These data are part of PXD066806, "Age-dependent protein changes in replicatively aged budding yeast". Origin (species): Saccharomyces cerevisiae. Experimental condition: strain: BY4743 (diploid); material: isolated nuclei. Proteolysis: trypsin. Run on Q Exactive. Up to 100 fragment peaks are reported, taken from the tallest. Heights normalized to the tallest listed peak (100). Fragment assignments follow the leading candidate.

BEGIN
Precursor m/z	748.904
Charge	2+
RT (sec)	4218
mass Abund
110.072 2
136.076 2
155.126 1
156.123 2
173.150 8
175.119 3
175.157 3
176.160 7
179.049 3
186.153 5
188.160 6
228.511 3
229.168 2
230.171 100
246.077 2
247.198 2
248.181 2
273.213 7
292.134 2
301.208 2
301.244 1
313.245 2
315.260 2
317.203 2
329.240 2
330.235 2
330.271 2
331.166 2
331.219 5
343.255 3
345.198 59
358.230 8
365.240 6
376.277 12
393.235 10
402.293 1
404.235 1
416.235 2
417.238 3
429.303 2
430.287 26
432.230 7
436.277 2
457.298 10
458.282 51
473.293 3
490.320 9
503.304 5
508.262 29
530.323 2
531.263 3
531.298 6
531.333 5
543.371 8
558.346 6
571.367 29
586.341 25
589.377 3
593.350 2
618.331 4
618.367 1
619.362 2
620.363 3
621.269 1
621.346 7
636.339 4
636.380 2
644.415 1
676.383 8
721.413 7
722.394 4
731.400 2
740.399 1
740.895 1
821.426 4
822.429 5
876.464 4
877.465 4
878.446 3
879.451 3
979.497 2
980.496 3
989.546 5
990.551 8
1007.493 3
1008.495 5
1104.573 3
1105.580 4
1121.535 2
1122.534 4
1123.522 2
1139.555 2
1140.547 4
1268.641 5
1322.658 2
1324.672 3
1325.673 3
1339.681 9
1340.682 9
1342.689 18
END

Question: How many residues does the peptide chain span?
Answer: 9 amino acid residues.

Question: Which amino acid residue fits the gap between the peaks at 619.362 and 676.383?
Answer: The observed gap, 57.021, agrees with the residue mass of glycine (G), 57.021.

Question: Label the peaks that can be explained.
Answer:
136.076: Y immonium
230.171: intact tag
365.240: a1
376.277: y1
393.235: b1
473.293: y2-17
490.320: y2
508.262: b2
593.350: a3
619.362: y3
621.346: b3
676.383: y4
821.426: b5
876.464: y6
877.465: y6 isotope
878.446: b6
979.497: a7
989.546: y7
1007.493: b7
1104.573: y8
1105.580: y8 isotope
1121.535: b8

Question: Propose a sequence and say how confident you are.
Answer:
1. [TMT6plex]-YDLEAGENK[TMT6plex] (high, 99%)

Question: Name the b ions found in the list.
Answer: b1, b2, b3, b5, b6, b7 and b8.

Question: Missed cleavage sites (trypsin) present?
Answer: There are none.

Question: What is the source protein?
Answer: CTP synthase 1 (URA7, P28274), residues 568 to 576.